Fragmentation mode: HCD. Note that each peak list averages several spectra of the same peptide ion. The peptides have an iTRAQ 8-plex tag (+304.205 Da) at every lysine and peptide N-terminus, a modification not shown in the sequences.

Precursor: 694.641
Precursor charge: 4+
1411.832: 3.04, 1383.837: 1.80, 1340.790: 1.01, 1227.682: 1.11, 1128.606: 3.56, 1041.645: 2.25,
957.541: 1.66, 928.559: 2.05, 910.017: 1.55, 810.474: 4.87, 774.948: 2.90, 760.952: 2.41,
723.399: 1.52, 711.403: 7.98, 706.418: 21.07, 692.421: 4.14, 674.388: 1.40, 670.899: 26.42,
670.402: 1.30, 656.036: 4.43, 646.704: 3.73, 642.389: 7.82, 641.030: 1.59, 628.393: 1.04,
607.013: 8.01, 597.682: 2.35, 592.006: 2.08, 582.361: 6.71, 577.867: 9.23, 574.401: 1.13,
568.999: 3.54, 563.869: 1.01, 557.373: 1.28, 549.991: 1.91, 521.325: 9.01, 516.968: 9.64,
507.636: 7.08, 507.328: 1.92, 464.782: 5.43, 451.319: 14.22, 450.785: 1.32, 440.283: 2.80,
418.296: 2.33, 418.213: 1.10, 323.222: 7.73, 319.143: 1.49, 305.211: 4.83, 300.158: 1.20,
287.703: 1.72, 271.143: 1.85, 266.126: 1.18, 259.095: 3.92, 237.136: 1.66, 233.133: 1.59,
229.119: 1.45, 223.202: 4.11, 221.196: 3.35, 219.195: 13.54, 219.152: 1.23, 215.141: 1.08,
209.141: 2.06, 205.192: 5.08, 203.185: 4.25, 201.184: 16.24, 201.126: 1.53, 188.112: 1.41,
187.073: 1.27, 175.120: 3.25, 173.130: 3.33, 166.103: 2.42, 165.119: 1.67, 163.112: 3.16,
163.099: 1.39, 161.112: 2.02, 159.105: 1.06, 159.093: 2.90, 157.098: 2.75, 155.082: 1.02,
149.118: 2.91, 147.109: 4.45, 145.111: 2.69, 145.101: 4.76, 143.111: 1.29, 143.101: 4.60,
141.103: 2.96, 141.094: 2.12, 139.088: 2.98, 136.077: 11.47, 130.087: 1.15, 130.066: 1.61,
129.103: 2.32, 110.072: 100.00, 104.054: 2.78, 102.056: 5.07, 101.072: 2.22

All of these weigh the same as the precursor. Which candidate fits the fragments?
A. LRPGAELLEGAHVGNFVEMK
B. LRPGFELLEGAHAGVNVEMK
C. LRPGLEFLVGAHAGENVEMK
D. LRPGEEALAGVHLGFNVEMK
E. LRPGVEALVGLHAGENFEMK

Answer: A
Count of matched b and y ions: 27 for A, 8 for B, 8 for C, 11 for D and 6 for E.

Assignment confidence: firm
Peak annotations: [(451.319, "y1"), (582.361, "y2"), (711.403, "y3"), (810.474, "y4"), (957.541, "y5"), (1128.606, "y7"), (1227.682, "y8"), (418.296, "b1"), (574.401, "b2"), (287.703, "b2++"), (928.559, "b6"), (464.782, "b6++"), (1041.645, "b7"), (521.325, "b7++"), (577.867, "b8++"), (642.389, "b9++"), (1340.790, "b10"), (670.899, "b10++"), (1411.832, "b11"), (706.418, "b11++"), (774.948, "b12++"), (516.968, "b12+++"), (549.991, "b13+++"), (568.999, "b14+++"), (910.017, "b15++"), (607.013, "b15+++"), (656.036, "b16+++"), (557.373, "b2-NH3"), (1383.837, "a11"), (129.103, "int. VG-CO"), (155.082, "int. PG"), (157.098, "int. VG"), (187.073, "int. EG"), (201.126, "int. VE-CO"), (209.141, "int. HV-CO"), (229.119, "int. VE"), (237.136, "int. HV"), (266.126, "int. GAH"), (271.143, "int. VGN"), (300.158, "int. LEG"), (319.143, "int. GNF"), (418.213, "int. VGNF"), (102.056, "imm. E"), (104.054, "imm. M"), (110.072, "imm. H"), (305.211, "cleaved tag")]